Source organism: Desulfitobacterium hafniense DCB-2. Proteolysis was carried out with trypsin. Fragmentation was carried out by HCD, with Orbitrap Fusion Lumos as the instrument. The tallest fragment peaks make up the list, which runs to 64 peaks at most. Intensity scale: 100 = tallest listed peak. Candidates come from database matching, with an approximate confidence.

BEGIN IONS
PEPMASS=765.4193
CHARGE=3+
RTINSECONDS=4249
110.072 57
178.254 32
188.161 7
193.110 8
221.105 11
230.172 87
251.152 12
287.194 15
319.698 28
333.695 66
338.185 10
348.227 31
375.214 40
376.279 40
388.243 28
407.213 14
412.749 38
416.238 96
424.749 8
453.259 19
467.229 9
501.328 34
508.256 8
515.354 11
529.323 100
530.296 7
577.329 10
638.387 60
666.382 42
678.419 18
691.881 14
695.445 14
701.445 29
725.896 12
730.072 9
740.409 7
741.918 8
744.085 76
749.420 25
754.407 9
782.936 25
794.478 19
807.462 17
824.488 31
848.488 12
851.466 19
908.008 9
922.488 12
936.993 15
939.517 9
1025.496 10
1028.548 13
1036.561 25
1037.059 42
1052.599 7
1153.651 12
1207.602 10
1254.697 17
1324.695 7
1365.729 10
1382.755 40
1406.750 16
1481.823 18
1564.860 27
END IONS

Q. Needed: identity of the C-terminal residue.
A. The residue is lysine (K).

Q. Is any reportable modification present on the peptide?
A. Yes, the peptide carries a TMT 6/10/11-plex tag on the N-terminus, oxidation on M5 and a TMT 6/10/11-plex tag on K16.

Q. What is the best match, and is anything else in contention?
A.
- [+229.1629]-GELHM[+15.9949]VGATTLDEYRK[+229.1629], 99%

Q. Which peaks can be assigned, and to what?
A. y(1) 376.279 | y(3) 695.445 | y(3) 2+ 348.227 | y(4) 824.488 | y(4) 2+ 412.749 | y(5) 939.517 | y(6) 1052.599 | y(7) 1153.651 | y(7) 2+ 577.329 | y(8) 1254.697 | y(10) 1382.755 | y(10) 2+ 691.881 | y(11) 1481.823 | b(1) 287.194 | b(2) 416.238 | b(3) 529.323 | b(4) 666.382 | b(4) 2+ 333.695 | b(5) 2+ 407.213 | y(2)-NH3 515.354 | y(3)-NH3 678.419 | y(4)-NH3 807.462 | y(5)-NH3 922.488 | y(10)-NH3 1365.729 | y(12)-CH4SO 1564.860 | b(5)-CH4SO 749.420 | b(6)-CH4SO 848.488 | b(12)-CH4SO 1406.750 | a(2) 388.243 | a(3) 501.328 | a(4) 638.387 | precursor-CH4SO 3+ 744.085 | internal LH 251.152 | imm H 110.072 | whole tag 230.172